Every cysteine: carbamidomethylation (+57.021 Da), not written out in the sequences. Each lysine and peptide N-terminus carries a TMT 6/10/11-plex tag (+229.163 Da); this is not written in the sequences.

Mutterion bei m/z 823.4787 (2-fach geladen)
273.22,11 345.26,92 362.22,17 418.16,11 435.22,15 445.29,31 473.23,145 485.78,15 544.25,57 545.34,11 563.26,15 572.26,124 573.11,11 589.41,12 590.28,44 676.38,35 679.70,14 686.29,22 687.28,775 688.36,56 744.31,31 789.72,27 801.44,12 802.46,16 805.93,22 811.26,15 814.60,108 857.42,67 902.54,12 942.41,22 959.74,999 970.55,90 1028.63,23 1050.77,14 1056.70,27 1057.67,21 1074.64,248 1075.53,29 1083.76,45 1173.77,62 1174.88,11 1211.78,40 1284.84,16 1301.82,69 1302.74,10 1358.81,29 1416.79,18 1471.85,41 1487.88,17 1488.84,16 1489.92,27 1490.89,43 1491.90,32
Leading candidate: DQVN(deam)GIILQFIR
Probability: 0.99
Precursor error: +1.6 ppm | Intensity explained: 86% | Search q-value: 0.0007 | Organism: Paratrimastix pyriformis | Measured neutral mass: 1644.943 Da | Order not fixed by the main ion series: none
Ion assignments:
y8 959.74
b4 687.28
y9 1074.64
b2 473.23
b3 572.26
parent-18^2 814.60
b1 345.26
b7 970.55
y11 1301.82
b6 857.42
y10 1173.77
a3 544.25
b4 iso1 688.36
b8 1083.76
b11 1471.85
b9 1211.78
y5 676.38
a2 445.29
b5 744.31
b10 1358.81
y9 iso1 1075.53
y9-18 1056.70
y6 789.72
y10 iso1 1174.88
b3 iso1 573.11
y11 iso1 1302.74

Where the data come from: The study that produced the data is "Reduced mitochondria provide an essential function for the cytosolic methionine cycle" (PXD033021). Sample species: Paratrimastix pyriformis. Recorded for this sample: material: cells; tmt channels: differential centrifugation subcellular fractions (LOPIT). Enzyme used for proteolysis: trypsin. Tandem mass spectra were obtained on Orbitrap Fusion by means of CID fragmentation. The fragment scans are low resolution (about ±0.5 m/z).